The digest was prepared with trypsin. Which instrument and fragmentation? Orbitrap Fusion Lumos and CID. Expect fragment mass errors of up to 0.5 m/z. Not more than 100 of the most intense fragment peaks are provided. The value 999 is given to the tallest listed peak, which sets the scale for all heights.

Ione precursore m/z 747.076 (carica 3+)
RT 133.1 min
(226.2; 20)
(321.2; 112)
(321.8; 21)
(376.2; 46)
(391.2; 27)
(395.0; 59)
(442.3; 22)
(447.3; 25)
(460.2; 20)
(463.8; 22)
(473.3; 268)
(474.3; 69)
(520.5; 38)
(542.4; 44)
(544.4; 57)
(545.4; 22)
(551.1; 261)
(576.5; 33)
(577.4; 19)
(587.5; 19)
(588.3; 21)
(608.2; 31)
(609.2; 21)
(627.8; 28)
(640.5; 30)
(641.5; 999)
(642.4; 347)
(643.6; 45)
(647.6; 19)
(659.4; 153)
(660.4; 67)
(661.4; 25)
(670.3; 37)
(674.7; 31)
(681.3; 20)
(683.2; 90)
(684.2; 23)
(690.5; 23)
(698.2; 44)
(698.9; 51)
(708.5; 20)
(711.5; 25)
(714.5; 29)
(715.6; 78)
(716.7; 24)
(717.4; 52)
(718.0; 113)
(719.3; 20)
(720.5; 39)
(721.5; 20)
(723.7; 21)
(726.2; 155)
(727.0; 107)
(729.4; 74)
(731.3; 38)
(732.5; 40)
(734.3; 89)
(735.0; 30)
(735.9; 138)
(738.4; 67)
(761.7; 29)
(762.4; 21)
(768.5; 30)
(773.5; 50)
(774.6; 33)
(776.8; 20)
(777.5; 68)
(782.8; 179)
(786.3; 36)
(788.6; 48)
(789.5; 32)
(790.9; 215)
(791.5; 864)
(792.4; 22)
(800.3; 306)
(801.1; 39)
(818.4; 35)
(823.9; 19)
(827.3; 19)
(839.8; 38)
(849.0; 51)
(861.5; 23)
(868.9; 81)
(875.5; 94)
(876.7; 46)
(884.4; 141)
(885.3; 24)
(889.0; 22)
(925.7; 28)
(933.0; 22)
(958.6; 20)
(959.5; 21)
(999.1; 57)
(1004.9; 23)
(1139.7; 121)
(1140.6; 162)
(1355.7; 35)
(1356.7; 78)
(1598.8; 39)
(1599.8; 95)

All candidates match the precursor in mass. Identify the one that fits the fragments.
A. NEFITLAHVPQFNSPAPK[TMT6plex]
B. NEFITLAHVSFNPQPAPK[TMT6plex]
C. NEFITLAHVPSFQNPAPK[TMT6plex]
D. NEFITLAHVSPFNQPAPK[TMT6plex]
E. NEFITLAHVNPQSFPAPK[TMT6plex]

Option: E; peptide: NEFITLAHVNPQSFPAPK[TMT6plex]. Count the b and y ions that match: 18 for A, 18 for B, 19 for C, 20 for D and 23 for E.

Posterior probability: 0.99
Fragment assignments: 226.2 (b2-18), 321.2 (y4^2+), 376.2 (y1), 391.2 (b3), 473.3 (y2), 474.3 (y2 isotope), 544.4 (y3), 545.4 (y3 isotope), 551.1 (y8^2+), 641.5 (y4), 642.4 (y4 isotope), 683.2 (b12^2+), 726.2 (y11^2+ or b13^2+), 788.6 (y5), 790.9 (b14-18^2+), 800.3 (b14^2+), 868.9 (y14^2+), 875.5 (y6), 876.7 (y6 isotope), 884.4 (b16^2+), 1139.7 (b10), 1598.8 (b14)